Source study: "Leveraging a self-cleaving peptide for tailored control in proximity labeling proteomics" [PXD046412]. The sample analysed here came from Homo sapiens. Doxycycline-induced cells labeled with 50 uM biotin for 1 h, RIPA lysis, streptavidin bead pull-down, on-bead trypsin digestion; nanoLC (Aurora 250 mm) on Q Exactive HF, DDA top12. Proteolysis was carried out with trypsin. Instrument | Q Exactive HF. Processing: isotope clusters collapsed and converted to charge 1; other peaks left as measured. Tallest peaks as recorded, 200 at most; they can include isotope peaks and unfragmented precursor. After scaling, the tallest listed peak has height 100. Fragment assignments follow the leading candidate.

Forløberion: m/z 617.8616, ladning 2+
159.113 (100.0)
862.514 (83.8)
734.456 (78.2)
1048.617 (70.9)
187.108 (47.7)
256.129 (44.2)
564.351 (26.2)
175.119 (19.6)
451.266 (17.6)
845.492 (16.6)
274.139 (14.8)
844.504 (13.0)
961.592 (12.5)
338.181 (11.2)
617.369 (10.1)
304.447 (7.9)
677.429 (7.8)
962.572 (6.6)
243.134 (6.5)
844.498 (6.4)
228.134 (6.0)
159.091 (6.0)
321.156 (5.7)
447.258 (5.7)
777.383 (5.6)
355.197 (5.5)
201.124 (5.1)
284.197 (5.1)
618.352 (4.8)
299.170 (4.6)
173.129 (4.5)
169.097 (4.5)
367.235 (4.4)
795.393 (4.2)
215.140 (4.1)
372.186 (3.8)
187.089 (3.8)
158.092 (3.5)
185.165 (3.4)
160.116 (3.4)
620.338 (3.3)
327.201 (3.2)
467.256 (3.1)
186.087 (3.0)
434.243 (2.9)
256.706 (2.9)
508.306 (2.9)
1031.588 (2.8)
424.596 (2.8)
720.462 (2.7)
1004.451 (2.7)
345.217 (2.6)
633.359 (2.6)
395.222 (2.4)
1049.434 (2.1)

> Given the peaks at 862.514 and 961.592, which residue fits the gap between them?
Gap of 99.078 observed, consistent with residue mass 99.068 for valine (V).

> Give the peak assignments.
a2 at 159.113, y7 at 862.514, y6 at 734.456, y9 at 1048.617, b2 at 187.108, b3-18 at 256.129, y4 at 564.351, y1 at 175.119, y3 at 451.266, y7-17 at 845.492, b3 at 274.139, y8 at 961.592, y2 at 338.181, y5 at 677.429, internal-VQ at 228.134, y2-17 at 321.156, b4-18 at 355.197, internal-GII at 284.197, internal-QGI at 299.170, b2-18 at 169.097, internal-SVQG at 372.186, y1-17 at 158.092, a2 13C at 160.116, internal-QG at 186.087, y3-17 at 434.243, y9-17 at 1031.588

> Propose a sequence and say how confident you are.
SVSVQGIIIYR 99%

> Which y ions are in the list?
y1, y2, y3, y4, y5, y6, y7, y8 and y9.